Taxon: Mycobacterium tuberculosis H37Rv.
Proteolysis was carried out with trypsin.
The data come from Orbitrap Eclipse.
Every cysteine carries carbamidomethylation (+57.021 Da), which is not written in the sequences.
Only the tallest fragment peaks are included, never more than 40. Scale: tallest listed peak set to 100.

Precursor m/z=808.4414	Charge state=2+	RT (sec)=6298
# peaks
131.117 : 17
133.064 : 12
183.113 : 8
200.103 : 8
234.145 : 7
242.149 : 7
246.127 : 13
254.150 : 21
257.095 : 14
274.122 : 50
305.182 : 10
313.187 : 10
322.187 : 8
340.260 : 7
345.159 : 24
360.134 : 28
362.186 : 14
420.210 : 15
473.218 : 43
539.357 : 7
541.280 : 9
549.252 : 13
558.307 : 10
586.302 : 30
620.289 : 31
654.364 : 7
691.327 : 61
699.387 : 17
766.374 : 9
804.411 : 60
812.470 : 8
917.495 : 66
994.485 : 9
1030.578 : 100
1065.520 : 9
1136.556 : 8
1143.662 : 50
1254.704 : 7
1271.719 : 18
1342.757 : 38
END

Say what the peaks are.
[(234.145, "y2"), (305.182, "y3"), (420.210, "y4"), (549.252, "y5"), (620.289, "y6"), (691.327, "y7"), (804.411, "y8"), (917.495, "y9"), (1030.578, "y10"), (1143.662, "y11"), (1271.719, "y12"), (1342.757, "y13"), (274.122, "b2"), (345.159, "b3"), (473.218, "b4"), (586.302, "b5"), (699.387, "b6"), (812.470, "b7"), (1254.704, "y12-NH3"), (246.127, "a2"), (558.307, "a5"), (200.103, "int AQ"), (242.149, "int QI"), (313.187, "int AQI"), (340.260, "int ILL"), (360.134, "int CAQ")]

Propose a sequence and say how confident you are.
LCAQILLLAAEDASK (firm)
Probable co-eluting peptide: VMVGDGAMGTQLQAADLTLDDFR (3+), giving y2 322.187, y6 766.374, y8 994.485, y9 1065.520, y10 1136.556